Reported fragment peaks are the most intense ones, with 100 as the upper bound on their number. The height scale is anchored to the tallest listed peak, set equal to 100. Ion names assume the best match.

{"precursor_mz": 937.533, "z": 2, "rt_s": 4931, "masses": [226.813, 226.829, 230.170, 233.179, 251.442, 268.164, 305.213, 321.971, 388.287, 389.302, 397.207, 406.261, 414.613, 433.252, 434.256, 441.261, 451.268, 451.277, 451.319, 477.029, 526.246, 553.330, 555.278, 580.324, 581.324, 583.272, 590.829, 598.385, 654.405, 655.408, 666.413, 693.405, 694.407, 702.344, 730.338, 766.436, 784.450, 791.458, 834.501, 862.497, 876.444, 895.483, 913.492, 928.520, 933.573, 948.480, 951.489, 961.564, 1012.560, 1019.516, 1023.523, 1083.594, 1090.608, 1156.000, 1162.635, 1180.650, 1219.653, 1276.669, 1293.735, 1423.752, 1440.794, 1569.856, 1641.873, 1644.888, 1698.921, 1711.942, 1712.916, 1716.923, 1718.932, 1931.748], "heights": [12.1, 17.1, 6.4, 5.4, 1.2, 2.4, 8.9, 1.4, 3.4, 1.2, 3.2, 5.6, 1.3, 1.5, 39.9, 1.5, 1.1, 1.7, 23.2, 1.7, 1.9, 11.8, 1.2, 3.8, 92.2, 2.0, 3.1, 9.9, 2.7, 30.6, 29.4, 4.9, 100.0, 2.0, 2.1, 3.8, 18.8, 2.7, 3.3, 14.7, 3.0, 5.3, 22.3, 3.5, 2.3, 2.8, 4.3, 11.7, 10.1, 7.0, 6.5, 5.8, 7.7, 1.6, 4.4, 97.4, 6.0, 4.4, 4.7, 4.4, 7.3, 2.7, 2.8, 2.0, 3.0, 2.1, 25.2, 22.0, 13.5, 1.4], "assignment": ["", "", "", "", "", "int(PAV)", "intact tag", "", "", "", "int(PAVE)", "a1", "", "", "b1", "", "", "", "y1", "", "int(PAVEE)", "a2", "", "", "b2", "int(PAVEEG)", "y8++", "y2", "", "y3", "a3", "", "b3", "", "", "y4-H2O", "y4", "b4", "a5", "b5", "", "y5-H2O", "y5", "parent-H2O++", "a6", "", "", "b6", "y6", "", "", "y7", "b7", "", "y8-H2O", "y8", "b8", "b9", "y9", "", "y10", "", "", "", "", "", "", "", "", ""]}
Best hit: (+304.21)-EFIPAVEEGFK(+304.21) [99%]
Modifications: a TMTpro tag on the N-terminus and a TMTpro tag on K11
Elemental formula: C76[13C]14H138N14[15N]4O24
Monoisotopic mass: 1873.0482 Da
Matched intensity: 77%
Protein's organism: Bdellovibrio bacteriovorus
Measured neutral mass: 1873.051 Da

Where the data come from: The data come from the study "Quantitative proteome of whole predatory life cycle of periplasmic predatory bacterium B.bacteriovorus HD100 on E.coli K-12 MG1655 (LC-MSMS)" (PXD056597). The sample was obtained from Bdellovibrio bacteriovorus HD100. Experimental condition: strain: HD100 and K-12 MG1655; material: cell pellet; genotype: wild type; medium: Ca/HEPES buffer. Digest: trypsin. Run on Orbitrap Fusion Lumos.